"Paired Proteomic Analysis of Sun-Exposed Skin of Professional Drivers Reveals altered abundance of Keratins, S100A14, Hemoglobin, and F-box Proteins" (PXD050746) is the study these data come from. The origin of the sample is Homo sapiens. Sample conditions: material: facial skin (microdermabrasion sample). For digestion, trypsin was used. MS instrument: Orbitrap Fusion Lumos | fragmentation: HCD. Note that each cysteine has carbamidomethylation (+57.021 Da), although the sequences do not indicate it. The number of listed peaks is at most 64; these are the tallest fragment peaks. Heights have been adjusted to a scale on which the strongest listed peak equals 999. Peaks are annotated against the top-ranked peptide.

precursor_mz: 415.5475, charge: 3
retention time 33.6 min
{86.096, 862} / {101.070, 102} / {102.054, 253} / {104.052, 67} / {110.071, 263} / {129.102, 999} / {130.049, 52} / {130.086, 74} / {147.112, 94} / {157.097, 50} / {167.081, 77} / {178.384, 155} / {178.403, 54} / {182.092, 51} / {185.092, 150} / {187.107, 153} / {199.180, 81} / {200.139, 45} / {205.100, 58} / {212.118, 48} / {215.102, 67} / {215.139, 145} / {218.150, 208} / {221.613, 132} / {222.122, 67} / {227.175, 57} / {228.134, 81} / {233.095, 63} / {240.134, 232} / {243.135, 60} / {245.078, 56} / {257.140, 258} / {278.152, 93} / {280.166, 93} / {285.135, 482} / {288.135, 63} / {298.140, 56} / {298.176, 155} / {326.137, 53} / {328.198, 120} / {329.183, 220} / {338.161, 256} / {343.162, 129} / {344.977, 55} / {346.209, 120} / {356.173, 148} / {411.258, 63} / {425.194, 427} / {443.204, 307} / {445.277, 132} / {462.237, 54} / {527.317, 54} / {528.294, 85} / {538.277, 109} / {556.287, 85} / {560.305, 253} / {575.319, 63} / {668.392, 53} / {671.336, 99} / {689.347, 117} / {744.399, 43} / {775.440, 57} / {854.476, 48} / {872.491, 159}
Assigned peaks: {"147.112": "y1 +K", "218.150": "y2 +A", "346.209": "y3 +Q", "445.277": "y4 +V", "560.305": "y5 +D", "689.347": "y6 +E", "285.135": "b2 +HF", "356.173": "b3 +A", "443.204": "b4 +S", "556.287": "b5 +L", "129.102": "y1-H2O", "130.086": "y1-NH3", "200.139": "y2-H2O", "328.198": "y3-H2O", "329.183": "y3-NH3", "671.336": "y6-H2O", "338.161": "b3-H2O", "425.194": "b4-H2O", "538.277": "b5-H2O", "257.140": "a2", "528.294": "a5", "187.107": "int(DV-CO)", "215.102": "int(DV)", "215.139": "int(LE-CO)", "228.134": "int(VQ)", "243.135": "int(LE)", "245.078": "int(ED)", "343.162": "int(DVQ)", "86.096": "imm(L/I)", "101.070": "imm(Q)", "102.054": "imm(E)", "110.071": "imm(H)"}
Ranked matches:
  HFASLEDVQAK - confident
Mods: none | Chemical formula: C55H85N15O18 | Theoretical neutral mass: 1243.6197 Da | Intensity explained: 73% | Organism: Homo sapiens | Measured neutral mass: 1243.621 Da | Order taken from the database: H1-F2